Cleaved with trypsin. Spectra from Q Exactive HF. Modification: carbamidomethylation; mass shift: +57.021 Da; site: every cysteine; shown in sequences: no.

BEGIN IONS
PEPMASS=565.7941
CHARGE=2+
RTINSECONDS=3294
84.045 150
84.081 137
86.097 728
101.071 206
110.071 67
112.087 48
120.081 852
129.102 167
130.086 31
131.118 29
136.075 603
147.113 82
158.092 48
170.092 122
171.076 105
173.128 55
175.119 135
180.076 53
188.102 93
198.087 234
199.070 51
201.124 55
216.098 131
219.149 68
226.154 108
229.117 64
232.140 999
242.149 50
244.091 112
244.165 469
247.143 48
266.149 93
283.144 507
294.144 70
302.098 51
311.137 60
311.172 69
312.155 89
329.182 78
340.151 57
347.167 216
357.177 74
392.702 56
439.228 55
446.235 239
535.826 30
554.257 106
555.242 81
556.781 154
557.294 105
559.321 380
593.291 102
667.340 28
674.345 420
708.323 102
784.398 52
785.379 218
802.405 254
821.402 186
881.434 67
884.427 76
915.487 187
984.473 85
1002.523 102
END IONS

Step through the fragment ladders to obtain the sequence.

The 2+ precursor ion, m/z 565.7941, has neutral mass 1129.574 Da.

y series from the C-terminal end, starting value H2O + H+ (19.018):
y1 175.119: +156.101 = R
y2 232.140: +57.021 = G
y3 347.167: +115.027 = D
y4 446.235: +99.068 = V
y5 559.321: +113.086 = L/I
y6 674.345: +115.024 = D
y7 802.405: +128.060 = Q
y8 915.487: +113.082 = L/I
y9 1002.523: +87.036 = S
Whole peptide (MH+) minus the last y ion: 128.06 = Q

Start at 1.007 (a proton) and follow the b series from the N-terminus:
b2 216.098: +215.091 = tentatively N + T, or Q + S, order unknown
b3 329.182: +113.084 = L/I

The peptide in the match is QSLQDIVDGR, at 1129.573 Da by calculation. The masses do not tell L from I, so that choice is not read from the ladders.

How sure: 99%
Fragment ions:
232.140  y_2
86.097  immonium L/I
674.345  y_6
559.321  y_5
802.405  y_7
446.235  y_4
198.087  b_2-H2O
785.379  y_7-NH3
347.167  y_3
101.071  a_1
915.487  y_8
84.045  immonium Q-NH3
175.119  y_1
216.098  b_2
244.091  internal QD
554.257  b_5-H2O
1002.523  y_9
188.102  a_2
312.155  b_3-NH3
555.242  b_5-NH3
329.182  b_3
357.177  internal LQD
311.172  b_3-H2O
881.434  b_8-H2O
229.117  internal DI
392.702  y_7-H2O^2
173.128  internal SL-CO
201.124  internal SL
439.228  b_4-H2O
784.398  y_7-H2O
199.070  b_2-NH3
242.149  internal LQ
112.087  immonium R-NH3
158.092  y_1-NH3
667.340  b_6-H2O
Probable co-eluting peptide: FYLDEGYPK (2+, m/z 566.27): y_1 147.113, y_2 244.165, b_2 311.137, y_5 593.291, y_6 708.323, y_7 821.402, y_8 984.473